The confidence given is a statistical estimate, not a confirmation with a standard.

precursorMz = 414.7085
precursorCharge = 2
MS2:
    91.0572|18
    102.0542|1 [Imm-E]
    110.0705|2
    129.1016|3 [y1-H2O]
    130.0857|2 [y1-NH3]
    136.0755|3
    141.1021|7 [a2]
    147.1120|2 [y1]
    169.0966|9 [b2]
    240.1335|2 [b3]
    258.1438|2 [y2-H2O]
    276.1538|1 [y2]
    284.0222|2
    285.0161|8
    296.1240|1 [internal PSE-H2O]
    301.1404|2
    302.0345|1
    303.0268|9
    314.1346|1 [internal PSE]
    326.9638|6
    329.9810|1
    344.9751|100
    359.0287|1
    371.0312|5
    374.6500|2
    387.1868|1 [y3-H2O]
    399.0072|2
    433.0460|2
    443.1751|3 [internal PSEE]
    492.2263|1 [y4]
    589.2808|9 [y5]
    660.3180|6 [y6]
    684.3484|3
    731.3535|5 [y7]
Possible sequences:
1. PAAPSEEK, 99%
Modifications: none
Monoisotopic mass: 827.4025 Da
Precursor mass error: -0.1 ppm
Backbone bonds with an ion: 6 of 7
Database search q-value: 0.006
Source protein: Capping protein-inhibiting regulator of actin dynamics (Cracd, Q5PR69)
Order not shown by the fragments: S5-E6

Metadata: The sample material stems from Mus musculus. The study examines how loss of the IQ-motif protein IQCN causes sperm head defects and fertilization failure. Calmodulin was immunoprecipitated from testes of wild-type and Iqcn knockout mice (two per group) and co-precipitated proteins were quantified label-free by LC-MS to find calmodulin-binding proteins altered by IQCN loss. The sample: strain: C57BL/6J; material: testis; time: 8 weeks of age; extract: calmodulin immunoprecipitation eluate. Digestion: trypsin. Acquisition was done on Q Exactive HF. Where isotope peaks gave a fragment's charge, it was converted to its singly charged m/z.